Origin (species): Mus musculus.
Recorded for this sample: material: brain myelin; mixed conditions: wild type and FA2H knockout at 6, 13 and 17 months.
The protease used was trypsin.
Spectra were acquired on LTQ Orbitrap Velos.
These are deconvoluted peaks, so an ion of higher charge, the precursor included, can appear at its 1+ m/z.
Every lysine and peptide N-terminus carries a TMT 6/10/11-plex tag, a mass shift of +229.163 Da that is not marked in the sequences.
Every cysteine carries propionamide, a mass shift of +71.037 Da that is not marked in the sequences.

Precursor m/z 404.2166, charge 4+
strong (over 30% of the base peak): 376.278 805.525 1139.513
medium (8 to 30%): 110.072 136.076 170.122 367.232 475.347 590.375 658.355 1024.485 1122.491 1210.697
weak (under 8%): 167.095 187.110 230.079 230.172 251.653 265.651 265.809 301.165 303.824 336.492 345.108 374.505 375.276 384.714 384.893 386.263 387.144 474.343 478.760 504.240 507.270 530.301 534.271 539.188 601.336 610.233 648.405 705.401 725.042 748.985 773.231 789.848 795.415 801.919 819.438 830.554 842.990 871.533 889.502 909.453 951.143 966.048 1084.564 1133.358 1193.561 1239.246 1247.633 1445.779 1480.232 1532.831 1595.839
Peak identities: 110.072: imm H, 136.076: imm Y, 230.079: internal-ND, 230.172: cleaved tag, 265.651: b2²⁺, 265.809: b5³⁺, 303.824: b6³⁺, 345.108: internal-NDD, 367.232: b1, 376.278: y1, 475.347: y2, 478.760: y6²⁺, 504.240: b7-NH3²⁺, 507.270: y7²⁺, 530.301: b2, 534.271: y8-NH3²⁺, 590.375: y3, 601.336: b3, 658.355: b4, 705.401: y4, 795.415: b5, 819.438: y5, 909.453: b6, 1024.485: b7, 1084.564: y8, 1122.491: b8-NH3, 1139.513: b8, 1247.633: y9
Possible identities:
1) HYAGHNDDVK (almost certain)
Formula: C65[13C]8H110N18[15N]2O21; Calculated mass: 1612.8363 Da; Error: +0.6 ppm; Matched intensity: 71%; Bond coverage: 9 of 9; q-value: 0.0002; Measured neutral mass: 1612.837 Da